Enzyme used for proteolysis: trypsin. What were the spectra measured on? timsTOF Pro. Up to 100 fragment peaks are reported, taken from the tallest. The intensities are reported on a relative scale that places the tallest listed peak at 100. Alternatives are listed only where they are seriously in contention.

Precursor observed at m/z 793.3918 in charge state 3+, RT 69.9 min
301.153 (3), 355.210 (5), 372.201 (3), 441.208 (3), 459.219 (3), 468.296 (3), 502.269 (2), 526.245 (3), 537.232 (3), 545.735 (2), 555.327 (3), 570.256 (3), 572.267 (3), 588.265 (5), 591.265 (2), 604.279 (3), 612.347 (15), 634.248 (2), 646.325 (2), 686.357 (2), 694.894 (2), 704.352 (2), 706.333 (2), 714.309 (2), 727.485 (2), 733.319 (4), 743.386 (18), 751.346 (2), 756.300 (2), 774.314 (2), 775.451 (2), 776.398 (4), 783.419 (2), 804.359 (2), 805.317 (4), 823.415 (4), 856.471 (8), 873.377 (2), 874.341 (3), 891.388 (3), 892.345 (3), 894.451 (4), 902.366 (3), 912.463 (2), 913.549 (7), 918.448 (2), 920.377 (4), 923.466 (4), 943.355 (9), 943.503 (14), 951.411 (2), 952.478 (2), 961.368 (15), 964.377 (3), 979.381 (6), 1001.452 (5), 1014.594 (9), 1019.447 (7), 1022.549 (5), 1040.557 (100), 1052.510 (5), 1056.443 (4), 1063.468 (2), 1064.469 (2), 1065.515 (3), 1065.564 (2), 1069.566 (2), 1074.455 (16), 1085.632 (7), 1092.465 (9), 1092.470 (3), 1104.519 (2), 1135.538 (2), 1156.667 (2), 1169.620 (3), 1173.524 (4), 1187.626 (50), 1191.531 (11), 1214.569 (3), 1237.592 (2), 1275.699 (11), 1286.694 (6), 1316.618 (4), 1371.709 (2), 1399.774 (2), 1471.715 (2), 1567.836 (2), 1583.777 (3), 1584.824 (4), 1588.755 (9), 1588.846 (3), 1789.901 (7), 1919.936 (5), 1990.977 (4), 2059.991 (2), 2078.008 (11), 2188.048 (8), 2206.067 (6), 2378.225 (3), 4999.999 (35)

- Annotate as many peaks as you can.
  355.210 = y3 +HAK, 468.296 = y4 +L, 555.327 = y5 +S, 612.347 = y6 +G, 743.386 = y7 +M, 372.201 = y7 2+, 856.471 = y8 +L, 943.503 = y9 +S, 1040.557 = y10 +P, 1187.626 = y11 +F, 1286.694 = y12 +V, 1399.774 = y13 +L, 1919.936 = y18, 1990.977 = y19 +A, 2078.008 = y20 +S, 2206.067 = y21 +Q, 301.153 = b3 +TAQ, 459.219 = b5 +SA, 588.265 = b6 +E, 805.317 = b8 +GC(+57.02), 892.345 = b9 +S, 979.381 = b10 +S, 1092.465 = b11 +L, 1191.531 = b12 +V, 1022.549 = y10-H2O, 1169.620 = y11-H2O, 2059.991 = y20-H2O, 2188.048 = y21-H2O, 441.208 = b5-H2O, 570.256 = b6-H2O, 874.341 = b9-H2O, 961.368 = b10-H2O, 1074.455 = b11-H2O, 1173.524 = b12-H2O, 1064.469 = a11

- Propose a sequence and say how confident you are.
  1. TAQSAEGC(+57.02)SSLVFPSLMGSLHAK, 99%
Probably mixed in: SAITYEFC(+57.02)AGIIDK, charge 2, m/z 794.39; its peaks: 776.398 = y7, 923.466 = y8, 1052.510 = y9, 1316.618 = y11